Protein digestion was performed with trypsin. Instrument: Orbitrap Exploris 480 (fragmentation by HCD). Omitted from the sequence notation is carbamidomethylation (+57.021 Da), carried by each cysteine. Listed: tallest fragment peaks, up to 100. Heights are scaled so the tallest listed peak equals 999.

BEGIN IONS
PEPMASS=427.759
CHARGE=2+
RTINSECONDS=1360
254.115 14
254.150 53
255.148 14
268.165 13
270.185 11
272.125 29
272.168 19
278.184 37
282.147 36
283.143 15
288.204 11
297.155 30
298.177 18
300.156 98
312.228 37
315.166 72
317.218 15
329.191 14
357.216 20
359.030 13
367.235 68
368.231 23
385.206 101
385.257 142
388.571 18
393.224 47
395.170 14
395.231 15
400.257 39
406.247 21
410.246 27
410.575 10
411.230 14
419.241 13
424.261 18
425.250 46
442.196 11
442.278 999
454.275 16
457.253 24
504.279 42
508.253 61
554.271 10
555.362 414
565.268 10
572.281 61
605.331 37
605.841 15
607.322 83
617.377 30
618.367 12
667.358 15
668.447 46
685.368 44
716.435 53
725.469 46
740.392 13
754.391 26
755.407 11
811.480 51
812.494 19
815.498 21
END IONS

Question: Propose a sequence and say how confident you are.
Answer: EGLIGPIR
Confidence: very high

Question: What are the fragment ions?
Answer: y4 at 442.278 | y5 at 555.362 | y3 at 385.257 | b3 at 300.156 | y7 at 725.469 | y4-NH3 at 425.250 | y6 at 668.447 | y5++ at 278.184 | b3-H2O at 282.147 | y3-NH3 at 368.231 | b4-H2O at 395.231 | internal IGP at 268.165 | y2 at 288.204

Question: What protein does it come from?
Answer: Uncharacterized protein (MXAN_1996, Q1DAU2), residues 231 to 238.

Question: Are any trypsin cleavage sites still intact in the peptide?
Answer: Count: 0.